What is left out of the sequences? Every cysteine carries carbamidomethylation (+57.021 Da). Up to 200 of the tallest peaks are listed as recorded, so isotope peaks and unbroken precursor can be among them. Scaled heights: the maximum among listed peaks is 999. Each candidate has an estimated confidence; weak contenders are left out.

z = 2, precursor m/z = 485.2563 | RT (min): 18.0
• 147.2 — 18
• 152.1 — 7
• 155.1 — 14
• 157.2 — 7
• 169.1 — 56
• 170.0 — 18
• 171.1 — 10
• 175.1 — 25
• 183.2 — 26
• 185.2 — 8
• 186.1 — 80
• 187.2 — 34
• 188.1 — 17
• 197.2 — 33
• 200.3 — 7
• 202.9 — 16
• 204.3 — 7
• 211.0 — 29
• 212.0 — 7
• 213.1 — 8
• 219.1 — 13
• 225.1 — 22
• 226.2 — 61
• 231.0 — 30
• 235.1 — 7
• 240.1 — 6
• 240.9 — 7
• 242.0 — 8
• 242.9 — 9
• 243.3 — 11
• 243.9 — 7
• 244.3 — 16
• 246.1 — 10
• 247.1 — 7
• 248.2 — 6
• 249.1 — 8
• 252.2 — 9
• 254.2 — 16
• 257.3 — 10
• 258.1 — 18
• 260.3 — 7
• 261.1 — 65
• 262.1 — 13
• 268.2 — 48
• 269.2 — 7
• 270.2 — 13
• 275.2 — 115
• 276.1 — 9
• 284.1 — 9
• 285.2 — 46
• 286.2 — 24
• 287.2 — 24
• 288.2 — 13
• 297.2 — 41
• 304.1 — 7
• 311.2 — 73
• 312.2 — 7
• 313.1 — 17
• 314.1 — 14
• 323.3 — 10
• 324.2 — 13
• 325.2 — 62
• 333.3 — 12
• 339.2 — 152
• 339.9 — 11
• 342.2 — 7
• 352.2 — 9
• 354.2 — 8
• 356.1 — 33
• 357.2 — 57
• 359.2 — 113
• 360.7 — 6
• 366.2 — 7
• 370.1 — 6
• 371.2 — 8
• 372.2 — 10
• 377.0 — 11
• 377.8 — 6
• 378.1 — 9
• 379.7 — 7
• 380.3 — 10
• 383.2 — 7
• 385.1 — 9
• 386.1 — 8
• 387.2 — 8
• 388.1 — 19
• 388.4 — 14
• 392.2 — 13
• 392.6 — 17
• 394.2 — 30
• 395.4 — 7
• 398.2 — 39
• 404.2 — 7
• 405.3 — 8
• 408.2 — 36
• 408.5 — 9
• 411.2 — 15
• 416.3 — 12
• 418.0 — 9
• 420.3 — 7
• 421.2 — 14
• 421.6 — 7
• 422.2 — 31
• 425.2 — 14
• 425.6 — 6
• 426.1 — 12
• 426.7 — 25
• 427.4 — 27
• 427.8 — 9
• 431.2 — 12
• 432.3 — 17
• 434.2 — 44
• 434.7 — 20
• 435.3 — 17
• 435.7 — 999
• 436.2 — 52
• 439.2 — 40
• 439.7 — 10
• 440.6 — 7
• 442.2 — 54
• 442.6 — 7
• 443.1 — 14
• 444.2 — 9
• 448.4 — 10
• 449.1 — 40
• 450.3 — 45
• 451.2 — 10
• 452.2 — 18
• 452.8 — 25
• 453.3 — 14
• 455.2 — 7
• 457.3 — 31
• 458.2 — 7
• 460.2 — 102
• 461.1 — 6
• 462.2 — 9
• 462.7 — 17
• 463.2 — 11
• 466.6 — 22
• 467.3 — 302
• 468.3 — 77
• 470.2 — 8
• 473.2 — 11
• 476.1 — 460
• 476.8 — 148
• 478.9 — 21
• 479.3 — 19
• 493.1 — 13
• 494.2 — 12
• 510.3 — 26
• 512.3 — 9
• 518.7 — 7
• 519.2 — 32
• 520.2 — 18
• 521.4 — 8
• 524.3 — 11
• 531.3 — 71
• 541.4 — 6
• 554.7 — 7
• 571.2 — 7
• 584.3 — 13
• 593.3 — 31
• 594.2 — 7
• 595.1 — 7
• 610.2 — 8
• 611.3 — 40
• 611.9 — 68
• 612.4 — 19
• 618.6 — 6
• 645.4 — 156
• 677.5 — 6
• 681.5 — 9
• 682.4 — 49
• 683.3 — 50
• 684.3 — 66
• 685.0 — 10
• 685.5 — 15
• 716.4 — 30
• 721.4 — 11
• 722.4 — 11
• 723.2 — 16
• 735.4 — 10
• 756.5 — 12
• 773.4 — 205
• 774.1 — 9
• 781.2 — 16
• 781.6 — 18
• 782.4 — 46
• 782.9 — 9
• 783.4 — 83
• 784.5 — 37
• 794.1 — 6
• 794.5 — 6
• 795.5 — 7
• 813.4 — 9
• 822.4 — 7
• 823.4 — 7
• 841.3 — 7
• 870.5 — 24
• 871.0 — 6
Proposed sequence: VPGANATPSR
Assignment confidence: 0.99
Modifications: none | Precursor mass error: -6.1 ppm | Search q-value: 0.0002 | From protein: TOG domain-containing protein (AB1Y20_017393, A0AB34JNA8) | Location: 292-301 | Protein's organism: Prymnesium parvum | Neutral mass: 968.498 Da
Marked peaks: [(175.1, "y1"), (359.2, "y3"), (460.2, "y4"), (531.3, "y5"), (645.4, "y6"), (716.4, "y7"), (773.4, "y8"), (870.5, "y9"), (435.7, "y9^2+"), (197.2, "b2"), (325.2, "b4"), (439.2, "b5"), (510.3, "b6"), (611.3, "b7"), (422.2, "b5-NH3"), (593.3, "b7-H2O"), (169.1, "a2"), (226.2, "a3"), (297.2, "a4"), (476.1, "precursor-H2O^2+"), (461.1, "y4 isotope"), (594.2, "b7-H2O isotope")]

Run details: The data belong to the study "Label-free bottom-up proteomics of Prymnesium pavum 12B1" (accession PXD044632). The sample derives from Prymnesium parvum. Conditions of this sample: strain: 12B1; material: lyophilized cell pellet; extract: tryptic peptides (urea/SDS lysate). Enzyme: trypsin. Spectra were acquired by CID fragmentation; the instrument was Orbitrap Fusion. Fragments were measured at unit resolution, so match them within 0.5 m/z.